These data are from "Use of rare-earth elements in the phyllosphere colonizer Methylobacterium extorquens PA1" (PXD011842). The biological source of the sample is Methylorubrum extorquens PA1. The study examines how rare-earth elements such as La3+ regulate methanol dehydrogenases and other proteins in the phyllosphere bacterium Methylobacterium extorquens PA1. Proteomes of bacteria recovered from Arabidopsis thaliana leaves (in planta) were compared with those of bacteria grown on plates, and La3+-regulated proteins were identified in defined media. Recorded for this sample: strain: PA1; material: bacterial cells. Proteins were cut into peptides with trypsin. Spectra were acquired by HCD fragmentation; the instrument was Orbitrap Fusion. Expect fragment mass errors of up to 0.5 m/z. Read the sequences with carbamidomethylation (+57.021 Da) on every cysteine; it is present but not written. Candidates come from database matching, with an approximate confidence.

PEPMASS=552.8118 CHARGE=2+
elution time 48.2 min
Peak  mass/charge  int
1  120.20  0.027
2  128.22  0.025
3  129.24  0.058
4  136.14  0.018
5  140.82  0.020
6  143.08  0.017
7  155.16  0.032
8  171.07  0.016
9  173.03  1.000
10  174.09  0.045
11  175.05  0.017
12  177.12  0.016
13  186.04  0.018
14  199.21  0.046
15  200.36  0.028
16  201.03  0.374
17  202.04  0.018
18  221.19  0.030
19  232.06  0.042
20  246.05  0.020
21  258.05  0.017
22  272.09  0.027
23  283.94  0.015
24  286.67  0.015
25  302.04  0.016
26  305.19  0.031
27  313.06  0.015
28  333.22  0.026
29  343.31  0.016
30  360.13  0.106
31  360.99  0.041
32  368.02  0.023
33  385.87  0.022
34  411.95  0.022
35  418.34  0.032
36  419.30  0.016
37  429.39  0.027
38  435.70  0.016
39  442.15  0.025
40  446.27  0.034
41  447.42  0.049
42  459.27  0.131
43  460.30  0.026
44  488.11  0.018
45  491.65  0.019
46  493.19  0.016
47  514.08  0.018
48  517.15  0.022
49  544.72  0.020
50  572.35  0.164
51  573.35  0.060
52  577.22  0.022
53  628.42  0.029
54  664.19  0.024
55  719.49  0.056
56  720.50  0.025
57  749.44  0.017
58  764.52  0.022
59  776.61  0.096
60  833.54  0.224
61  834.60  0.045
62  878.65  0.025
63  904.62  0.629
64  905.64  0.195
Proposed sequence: TVAGGFLVQGR
Assignment confidence: 0.99
Chemical formula: C49H81N15O14 | Monoisotopic mass: 1103.6087 Da | Error: +0.3 ppm | Backbone bonds with an ion: 8 of 10 | From protein: Bifunctional purine biosynthesis protein PurH (purH, A0AAX3W8S3) | Observed mass: 1103.609 Da
Fragment assignments: y2 at 232.06, y3 at 360.13, y4 at 459.27, y5 at 572.35, y6 at 719.49, y7 at 776.61, y8 at 833.54, y9 at 904.62, b2 at 201.03, b3 at 272.09, y4-NH3 at 442.15, b7-H2O at 628.42, a2 at 173.03, immonium F at 120.20, y4 13C at 460.30, y5 13C at 573.35, y6 13C at 720.50, y8 13C at 834.60, y9 13C at 905.64